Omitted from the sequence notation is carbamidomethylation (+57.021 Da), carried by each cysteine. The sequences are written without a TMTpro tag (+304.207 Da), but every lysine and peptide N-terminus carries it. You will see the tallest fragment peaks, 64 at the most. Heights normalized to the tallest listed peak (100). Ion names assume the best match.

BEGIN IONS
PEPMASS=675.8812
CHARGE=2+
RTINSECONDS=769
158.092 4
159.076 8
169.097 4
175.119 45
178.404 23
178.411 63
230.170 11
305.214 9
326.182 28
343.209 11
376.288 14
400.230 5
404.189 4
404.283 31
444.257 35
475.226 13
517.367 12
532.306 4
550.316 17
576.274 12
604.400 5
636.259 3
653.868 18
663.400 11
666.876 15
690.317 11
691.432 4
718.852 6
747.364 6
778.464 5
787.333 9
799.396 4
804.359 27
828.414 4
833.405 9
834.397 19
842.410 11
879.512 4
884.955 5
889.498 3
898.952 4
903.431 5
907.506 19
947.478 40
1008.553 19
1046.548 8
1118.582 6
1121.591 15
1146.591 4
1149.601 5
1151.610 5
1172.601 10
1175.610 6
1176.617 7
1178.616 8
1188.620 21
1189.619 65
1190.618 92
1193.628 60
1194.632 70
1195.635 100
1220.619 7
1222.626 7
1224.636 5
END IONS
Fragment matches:
158.092,y1-NH3
175.119,y1
305.214,cleaved tag
326.182,y3-NH3
343.209,y3
376.288,a1
404.283,b1
444.257,y4
517.367,b2
604.400,b3
666.876,parent-H2O^2+
691.432,b4
747.364,y7
778.464,b5
834.397,y8
879.512,a6
889.498,b6-H2O
907.506,b6
947.478,y9
1008.553,b7
Assignment: VLSSSETPAR, probability 99%
Calculated monoisotopic mass: 1349.7475 Da
Mass error: +0.2 ppm
Intensity explained: 29%
Cleavages seen: 8 of 9
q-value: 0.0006
From protein: Histone deacetylase 7 (HDAC7, Q8WUI4)
Location: 505-514
Residues whose order the peaks leave open: P8-A9

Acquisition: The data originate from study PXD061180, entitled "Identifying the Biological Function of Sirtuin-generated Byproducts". organism=Homo sapiens. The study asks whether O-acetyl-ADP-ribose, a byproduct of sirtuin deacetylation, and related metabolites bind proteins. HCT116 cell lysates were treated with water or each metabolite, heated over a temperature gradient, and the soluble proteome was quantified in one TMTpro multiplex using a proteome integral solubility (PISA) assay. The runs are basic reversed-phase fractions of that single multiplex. Conditions of this sample: strain: HCT116; material: cell lysate; extract: soluble fraction after 48-58 °C heat gradient; multiplexed treatments: water control, O-acetyl-ADP-ribose, ADP-ribose, nicotinamide, NAD, AMP (1 mM each). The proteins were cleaved with trypsin. Measured on Orbitrap Fusion Lumos (HCD).